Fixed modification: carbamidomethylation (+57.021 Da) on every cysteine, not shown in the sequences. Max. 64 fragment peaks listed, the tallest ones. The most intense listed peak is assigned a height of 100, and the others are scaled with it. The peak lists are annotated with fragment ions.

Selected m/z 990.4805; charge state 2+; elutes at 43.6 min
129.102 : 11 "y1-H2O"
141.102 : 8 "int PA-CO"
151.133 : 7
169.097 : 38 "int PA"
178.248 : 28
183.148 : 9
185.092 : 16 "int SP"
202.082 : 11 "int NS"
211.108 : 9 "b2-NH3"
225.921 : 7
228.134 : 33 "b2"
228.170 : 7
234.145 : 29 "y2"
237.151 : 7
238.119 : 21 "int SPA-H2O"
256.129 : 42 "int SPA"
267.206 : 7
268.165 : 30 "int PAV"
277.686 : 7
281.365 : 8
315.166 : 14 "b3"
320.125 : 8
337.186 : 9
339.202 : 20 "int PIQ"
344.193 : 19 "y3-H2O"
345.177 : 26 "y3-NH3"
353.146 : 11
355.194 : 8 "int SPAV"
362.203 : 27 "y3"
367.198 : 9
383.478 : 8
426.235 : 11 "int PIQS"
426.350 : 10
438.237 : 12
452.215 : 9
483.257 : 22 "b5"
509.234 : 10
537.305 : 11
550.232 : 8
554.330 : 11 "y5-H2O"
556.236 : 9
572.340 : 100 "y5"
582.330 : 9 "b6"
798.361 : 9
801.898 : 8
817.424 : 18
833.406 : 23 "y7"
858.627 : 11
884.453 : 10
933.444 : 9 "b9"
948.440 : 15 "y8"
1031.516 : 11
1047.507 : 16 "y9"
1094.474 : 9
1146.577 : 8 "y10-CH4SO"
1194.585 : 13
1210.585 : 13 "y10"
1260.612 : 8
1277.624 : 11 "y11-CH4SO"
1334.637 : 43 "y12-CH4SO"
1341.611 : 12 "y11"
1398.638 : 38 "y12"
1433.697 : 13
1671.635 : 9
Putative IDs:
1) INSPAVGMYVDNM[Oxidation]PIQSK (65%)
2) INSPAVGM[Oxidation]YVDNMPIQSK (35%)

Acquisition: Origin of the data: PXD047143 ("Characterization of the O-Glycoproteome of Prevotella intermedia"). The analysed material came from Prevotella intermedia ATCC 25611 = DSM 20706. Sample details: strain: ATCC 25611. Digestion of the proteins employed trypsin. MS instrument: Orbitrap Fusion Lumos.